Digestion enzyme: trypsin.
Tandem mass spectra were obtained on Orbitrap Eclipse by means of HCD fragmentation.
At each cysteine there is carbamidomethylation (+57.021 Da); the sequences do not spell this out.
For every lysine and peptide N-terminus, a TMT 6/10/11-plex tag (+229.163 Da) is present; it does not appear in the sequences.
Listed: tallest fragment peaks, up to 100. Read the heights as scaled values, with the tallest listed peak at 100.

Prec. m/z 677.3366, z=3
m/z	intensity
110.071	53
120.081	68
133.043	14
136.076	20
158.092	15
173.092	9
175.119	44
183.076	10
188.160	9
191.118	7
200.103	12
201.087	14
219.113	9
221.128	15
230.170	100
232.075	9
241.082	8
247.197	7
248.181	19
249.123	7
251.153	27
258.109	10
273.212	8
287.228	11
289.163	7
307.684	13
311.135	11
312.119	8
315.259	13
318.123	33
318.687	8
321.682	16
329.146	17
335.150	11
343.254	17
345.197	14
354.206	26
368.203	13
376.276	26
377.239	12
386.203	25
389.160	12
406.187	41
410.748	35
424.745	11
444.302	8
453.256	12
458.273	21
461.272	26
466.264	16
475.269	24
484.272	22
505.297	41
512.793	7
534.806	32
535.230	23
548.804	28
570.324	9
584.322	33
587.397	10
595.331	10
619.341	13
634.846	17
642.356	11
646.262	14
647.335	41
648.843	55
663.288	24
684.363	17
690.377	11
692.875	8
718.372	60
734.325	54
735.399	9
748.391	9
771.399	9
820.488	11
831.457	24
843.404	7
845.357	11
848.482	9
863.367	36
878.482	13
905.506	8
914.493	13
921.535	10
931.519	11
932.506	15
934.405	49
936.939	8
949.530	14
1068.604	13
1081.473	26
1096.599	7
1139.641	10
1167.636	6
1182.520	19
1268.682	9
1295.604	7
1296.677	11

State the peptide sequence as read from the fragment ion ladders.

Precursor neutral mass is 2028.988 Da (m/z 677.3366, charge state 3+).

Take water plus a proton (19.018) as the start and read the y series from the C-terminus:
y1 175.119: +156.101 = R
y2 335.150: +160.031 = C(+57.02)
y3 406.187: +71.037 = A
y4 535.230: +129.043 = E
y5 663.288: +128.058 = Q
y6 734.325: +71.037 = A
y7 863.367: +129.042 = E
y8 934.405: +71.038 = A
y9 1081.473: +147.068 = F
y10 1182.520: +101.047 = T
y11 1295.604: +113.084 = L/I
Interval from the last y ion to the full peptide (MH+): 734.39 = residues left unassigned

The b series is read from the N-terminus and starts from a proton (1.007):
b1 345.197: +344.190 = D with the terminal +229.16
b ion 735.399: +390.202 = residues left unassigned
b ion 848.482: +113.083 = L/I
b ion 949.530: +101.048 = T
b ion 1096.599: +147.069 = F
b ion 1167.636: +71.037 = A
b ion 1296.677: +129.041 = E

Putting the steps together: D[gap 390.202]LTFAEAQEACR. This is not a full sequence. Read L as L or I.

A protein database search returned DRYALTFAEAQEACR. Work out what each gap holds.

RYA weighs 390.202, for the gap of 390.202.
Peptide mass: 2028.989 Da (calculated).

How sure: confident, 99%
Annotation: {"175.12": "y1", "335.15": "y2", "406.19": "y3", "535.23": "y4", "663.29": "y5", "734.33": "y6", "863.37": "y7", "934.41": "y8", "1081.47": "y9", "1182.52": "y10", "1295.60": "y11", "843.40": "y14(2+)", "345.20": "b1", "251.15": "b2(2+)", "735.40": "b4", "368.20": "b4(2+)", "848.48": "b5", "424.75": "b5(2+)", "949.53": "b6", "475.27": "b6(2+)", "1096.60": "b7", "548.80": "b7(2+)", "1167.64": "b8", "584.32": "b8(2+)", "1296.68": "b9", "648.84": "b9(2+)", "684.36": "b10(2+)", "748.39": "b11(2+)", "158.09": "y1-NH3", "318.12": "y2-NH3", "389.16": "y3-NH3", "646.26": "y5-NH3", "845.36": "y7-H2O", "484.27": "b2-NH3", "647.34": "b3-NH3", "718.37": "b4-NH3", "831.46": "b5-NH3", "931.52": "b6-H2O", "932.51": "b6-NH3", "466.26": "b6-H2O(2+)", "820.49": "a5", "921.54": "a6", "1068.60": "a7", "1139.64": "a8", "1268.68": "a9", "173.09": "int. AE-CO", "183.08": "int. AE-H2O", "191.12": "int. FA-CO", "200.10": "int. AQ", "201.09": "int. AE", "219.11": "int. FA", "221.13": "int. TF-CO", "232.08": "int. AC", "249.12": "int. TF", "258.11": "int. QE", "311.14": "int. EAQ-H2O", "329.15": "int. EAQ", "120.08": "imm(F)", "133.04": "imm(C(cam))", "136.08": "imm(Y)", "230.17": "cleaved tag"}